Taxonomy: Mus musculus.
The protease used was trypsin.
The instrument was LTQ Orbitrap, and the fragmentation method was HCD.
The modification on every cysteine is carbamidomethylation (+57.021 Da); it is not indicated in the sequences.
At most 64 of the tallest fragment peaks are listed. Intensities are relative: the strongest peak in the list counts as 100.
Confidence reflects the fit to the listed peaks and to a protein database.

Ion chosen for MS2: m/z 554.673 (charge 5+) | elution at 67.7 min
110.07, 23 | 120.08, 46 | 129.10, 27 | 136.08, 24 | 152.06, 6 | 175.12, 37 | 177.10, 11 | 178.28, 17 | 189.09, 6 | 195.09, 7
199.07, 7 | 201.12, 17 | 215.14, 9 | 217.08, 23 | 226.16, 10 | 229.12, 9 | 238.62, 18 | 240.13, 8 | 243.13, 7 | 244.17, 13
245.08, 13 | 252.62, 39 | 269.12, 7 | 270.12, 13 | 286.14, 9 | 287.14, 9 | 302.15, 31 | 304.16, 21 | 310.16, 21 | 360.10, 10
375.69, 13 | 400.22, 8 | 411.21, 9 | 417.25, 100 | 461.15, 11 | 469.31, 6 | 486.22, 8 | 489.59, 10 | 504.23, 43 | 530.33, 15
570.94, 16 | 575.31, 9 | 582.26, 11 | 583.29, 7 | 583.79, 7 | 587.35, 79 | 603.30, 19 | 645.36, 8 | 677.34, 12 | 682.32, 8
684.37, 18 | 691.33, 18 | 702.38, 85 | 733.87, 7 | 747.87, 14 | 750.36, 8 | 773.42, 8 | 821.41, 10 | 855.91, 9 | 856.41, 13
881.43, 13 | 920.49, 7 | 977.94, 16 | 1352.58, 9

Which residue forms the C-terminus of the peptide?
Arginine (R).

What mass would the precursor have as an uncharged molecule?
By the relation M = (m/z − 1.00728) × 5, M is 2768.329 Da.

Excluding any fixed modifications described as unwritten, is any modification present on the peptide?
Modifications to report: none.

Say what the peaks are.
175.12 = y1 +R, 304.16 = y2 +E, 417.25 = y3 +L, 530.33 = y4 +I, 587.35 = y5 +G, 702.38 = y6 +D, 195.09 = b2 +HG, 504.23 = b5 +ATH, 252.62 = b5^2, 603.30 = b6 +V, 302.15 = b6^2, 750.36 = b7 +F, 375.69 = b7^2, 821.41 = b8 +A, 411.21 = b8^2, 583.29 = b11^2 +SKE, 691.33 = b13^2 +SE, 747.87 = b14^2 +I, 855.91 = b16^2 +TD, 570.94 = b16^3, 977.94 = b18^2 +ED, 287.14 = y2-NH3, 400.22 = y3-NH3, 684.37 = y6-H2O, 486.22 = b5-H2O, 682.32 = b13-H2O^2, 575.31 = a6, 189.09 = int ES-CO, 199.07 = int ES-H2O, 201.12 = int DI-CO, 215.14 = int IT, 217.08 = int ES, 229.12 = int DI, 243.13 = int EI, 245.08 = int DE, 286.14 = int IDG, 360.10 = int DED, 461.15 = int TDED, 110.07 = H immonium, 120.08 = F immonium, 583.79 = b11^2 iso1, 856.41 = b16^2 iso1

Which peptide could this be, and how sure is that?
HGATHVFASKESEITDEDIDGILER (99%)

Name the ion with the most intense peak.
The ion at m/z 417.25 is y3, corresponding to the last 3 residues (LER), charge 1+.

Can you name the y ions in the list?
y1, y2, y3, y4, y5 and y6.

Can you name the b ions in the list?
b2, b5, b6, b7, b8, b11, b13, b14, b16 and b18.

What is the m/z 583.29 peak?
At m/z 583.29 the ion is b11^2, which denotes the first 11 residues (HGATHVFASKE), charge 2+.